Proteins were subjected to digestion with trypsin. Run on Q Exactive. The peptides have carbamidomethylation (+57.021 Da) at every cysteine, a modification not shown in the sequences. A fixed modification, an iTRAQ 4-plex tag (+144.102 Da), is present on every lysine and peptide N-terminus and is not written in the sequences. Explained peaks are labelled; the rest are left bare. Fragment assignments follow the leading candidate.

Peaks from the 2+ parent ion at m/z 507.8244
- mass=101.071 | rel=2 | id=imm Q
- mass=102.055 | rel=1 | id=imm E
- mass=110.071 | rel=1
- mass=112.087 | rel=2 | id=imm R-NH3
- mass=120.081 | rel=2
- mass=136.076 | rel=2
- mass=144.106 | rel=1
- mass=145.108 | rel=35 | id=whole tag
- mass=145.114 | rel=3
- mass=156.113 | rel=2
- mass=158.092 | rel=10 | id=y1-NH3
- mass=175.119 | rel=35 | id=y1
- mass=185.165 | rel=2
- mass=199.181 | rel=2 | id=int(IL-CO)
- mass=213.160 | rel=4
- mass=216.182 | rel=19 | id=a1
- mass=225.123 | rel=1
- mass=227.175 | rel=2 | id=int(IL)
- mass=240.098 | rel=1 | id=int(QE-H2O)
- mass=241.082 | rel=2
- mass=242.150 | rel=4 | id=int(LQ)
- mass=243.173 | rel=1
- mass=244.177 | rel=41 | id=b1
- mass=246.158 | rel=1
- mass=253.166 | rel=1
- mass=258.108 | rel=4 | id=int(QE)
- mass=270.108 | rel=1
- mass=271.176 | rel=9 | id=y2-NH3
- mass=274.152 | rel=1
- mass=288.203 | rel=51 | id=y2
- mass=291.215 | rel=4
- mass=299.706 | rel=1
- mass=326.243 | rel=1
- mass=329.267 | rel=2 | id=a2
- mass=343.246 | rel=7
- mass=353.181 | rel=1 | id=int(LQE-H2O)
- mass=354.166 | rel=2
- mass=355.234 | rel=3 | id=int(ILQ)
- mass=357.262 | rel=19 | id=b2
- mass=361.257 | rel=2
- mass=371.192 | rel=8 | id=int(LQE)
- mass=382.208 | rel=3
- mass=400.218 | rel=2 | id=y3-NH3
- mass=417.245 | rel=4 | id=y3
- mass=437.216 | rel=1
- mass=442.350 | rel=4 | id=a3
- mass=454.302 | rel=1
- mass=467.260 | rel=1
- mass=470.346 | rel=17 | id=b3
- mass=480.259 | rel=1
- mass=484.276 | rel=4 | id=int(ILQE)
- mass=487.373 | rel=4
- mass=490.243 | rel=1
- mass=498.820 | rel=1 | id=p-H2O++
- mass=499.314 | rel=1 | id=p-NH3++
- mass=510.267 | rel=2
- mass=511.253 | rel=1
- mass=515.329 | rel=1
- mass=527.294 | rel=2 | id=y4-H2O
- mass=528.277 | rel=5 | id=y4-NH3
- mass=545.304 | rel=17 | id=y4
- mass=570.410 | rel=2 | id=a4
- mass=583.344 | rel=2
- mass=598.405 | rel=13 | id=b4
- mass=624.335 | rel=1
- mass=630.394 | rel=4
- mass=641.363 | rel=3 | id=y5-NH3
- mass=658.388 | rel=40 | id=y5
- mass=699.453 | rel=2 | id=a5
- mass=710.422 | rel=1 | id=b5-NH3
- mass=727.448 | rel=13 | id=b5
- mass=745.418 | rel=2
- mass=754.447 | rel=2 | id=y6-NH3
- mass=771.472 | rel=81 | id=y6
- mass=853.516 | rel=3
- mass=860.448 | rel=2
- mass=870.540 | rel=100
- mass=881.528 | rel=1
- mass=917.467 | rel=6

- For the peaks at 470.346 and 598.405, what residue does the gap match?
  Delta = 128.059; match: glutamine (Q) (residue mass 128.059).

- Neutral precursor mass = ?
  The m/z less the proton mass (1.00728), all multiplied by 2, is 1013.634 Da.

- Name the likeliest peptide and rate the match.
  VILQELR, 99%

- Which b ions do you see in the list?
  b1, b2, b3, b4 and b5.